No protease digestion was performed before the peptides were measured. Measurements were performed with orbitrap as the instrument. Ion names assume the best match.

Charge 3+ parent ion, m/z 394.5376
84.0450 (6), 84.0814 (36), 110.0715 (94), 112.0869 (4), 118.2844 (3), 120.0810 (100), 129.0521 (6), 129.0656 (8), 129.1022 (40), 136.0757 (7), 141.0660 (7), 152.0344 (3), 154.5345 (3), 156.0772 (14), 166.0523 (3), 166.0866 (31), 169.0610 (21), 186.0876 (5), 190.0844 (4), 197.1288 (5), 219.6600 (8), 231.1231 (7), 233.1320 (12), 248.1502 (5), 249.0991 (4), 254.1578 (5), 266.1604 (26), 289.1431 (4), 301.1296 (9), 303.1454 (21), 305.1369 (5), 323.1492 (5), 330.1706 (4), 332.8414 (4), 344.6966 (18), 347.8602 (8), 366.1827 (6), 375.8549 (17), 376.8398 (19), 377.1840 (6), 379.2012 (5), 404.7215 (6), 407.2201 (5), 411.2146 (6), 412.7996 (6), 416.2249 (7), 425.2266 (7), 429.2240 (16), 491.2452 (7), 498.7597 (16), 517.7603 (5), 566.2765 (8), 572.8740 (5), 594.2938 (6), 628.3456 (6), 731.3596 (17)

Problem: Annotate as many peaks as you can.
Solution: [(84.05, "imm(Q-NH3)"), (84.08, "imm(K-NH3)"), (110.07, "imm(H)"), (120.08, "imm(F)"), (136.08, "imm(Y)"), (166.09, "y1"), (169.06, "b2-NH3"), (186.09, "b2"), (266.16, "int(HK)"), (289.14, "y4-NH3^2"), (301.13, "int(YH)"), (303.15, "y2"), (305.14, "b3-H2O"), (323.15, "b3"), (332.84, "y7^3"), (366.18, "y5^2"), (429.22, "int(HKY)"), (498.76, "y7^2"), (594.29, "y4"), (731.36, "y5")]

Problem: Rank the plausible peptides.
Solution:
#1 GQHKHKYHF [high]